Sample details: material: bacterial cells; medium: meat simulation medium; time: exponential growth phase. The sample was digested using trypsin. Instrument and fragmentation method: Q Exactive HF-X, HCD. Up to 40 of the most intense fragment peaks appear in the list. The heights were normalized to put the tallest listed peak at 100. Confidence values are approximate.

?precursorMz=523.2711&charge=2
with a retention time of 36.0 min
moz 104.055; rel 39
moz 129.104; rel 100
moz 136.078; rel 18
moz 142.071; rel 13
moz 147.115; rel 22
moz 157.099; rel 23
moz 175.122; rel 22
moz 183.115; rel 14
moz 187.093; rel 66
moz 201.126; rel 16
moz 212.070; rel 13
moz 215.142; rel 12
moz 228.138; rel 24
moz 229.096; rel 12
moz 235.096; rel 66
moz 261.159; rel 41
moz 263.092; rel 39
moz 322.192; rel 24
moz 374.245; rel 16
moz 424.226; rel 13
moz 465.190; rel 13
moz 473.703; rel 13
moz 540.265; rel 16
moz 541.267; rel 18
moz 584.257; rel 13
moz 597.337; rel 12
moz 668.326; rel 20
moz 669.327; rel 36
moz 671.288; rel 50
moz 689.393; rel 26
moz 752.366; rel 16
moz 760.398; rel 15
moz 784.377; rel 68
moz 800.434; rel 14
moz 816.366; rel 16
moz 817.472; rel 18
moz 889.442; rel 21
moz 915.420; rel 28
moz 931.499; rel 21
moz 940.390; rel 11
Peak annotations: a2 at 129.10, Imm-Y at 136.08, y1 at 147.12, b2 at 157.10, y6 at 760.40, y7 at 889.44
Leading candidate: GVEYSYTVK
Match confidence: probable, 90%
Mods: none | Molecular formula: C48H72N10O16 | Share of listed intensity explained: 19% | Backbone bonds with an ion: 3 of 8 | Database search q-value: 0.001 | Species: Carnobacterium maltaromaticum | Neutral mass: 1044.528 Da | Stretches of unproven order: G1-V2, Y4-V8